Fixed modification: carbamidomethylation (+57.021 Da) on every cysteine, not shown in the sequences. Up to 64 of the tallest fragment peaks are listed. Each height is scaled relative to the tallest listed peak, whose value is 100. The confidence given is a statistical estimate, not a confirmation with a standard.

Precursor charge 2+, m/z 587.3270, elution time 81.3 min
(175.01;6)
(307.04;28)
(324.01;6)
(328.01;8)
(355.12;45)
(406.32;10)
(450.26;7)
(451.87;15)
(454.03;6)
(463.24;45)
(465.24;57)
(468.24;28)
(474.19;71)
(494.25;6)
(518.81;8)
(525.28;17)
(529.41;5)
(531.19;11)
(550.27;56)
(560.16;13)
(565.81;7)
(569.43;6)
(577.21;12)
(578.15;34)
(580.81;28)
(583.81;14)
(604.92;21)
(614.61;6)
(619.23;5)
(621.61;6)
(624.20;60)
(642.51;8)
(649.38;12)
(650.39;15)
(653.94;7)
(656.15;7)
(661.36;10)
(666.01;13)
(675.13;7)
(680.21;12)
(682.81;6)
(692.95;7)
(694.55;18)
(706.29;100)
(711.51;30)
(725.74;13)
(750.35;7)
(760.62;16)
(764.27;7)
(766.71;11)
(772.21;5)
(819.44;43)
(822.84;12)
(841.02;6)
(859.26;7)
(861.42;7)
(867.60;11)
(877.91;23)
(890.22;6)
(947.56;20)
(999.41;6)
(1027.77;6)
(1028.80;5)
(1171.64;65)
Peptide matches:
- LLQIGVSGVCK: firm, 99%
Modifications: only the fixed ones
Formula: C51H92N14O15S
Theoretical neutral mass: 1172.6587 Da
Precursor error: -16.4 ppm
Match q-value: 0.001
Residues the ladder does not order: C10-K11
Fragment annotation: {"307.04": "y2", "406.32": "y3", "463.24": "y4", "550.27": "y5", "649.38": "y6", "706.29": "y7", "819.44": "y8", "947.56": "y9", "474.19": "y9²⁺", "531.19": "y10²⁺", "355.12": "b3", "468.24": "b4", "525.28": "b5", "624.20": "b6", "711.51": "b7", "867.60": "b9", "450.26": "b4-H2O", "750.35": "b8-H2O", "578.15": "precursor-H2O²⁺"}

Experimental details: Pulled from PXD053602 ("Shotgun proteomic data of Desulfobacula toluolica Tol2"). Material from Desulfobacula toluolica Tol2 was analysed. The sample: strain: Tol2; material: cells. Peptides were generated by digestion with trypsin. Spectra were acquired on Bruker Daltonics amaZon series. Low-resolution MS/MS; allow 0.5 m/z on fragment masses.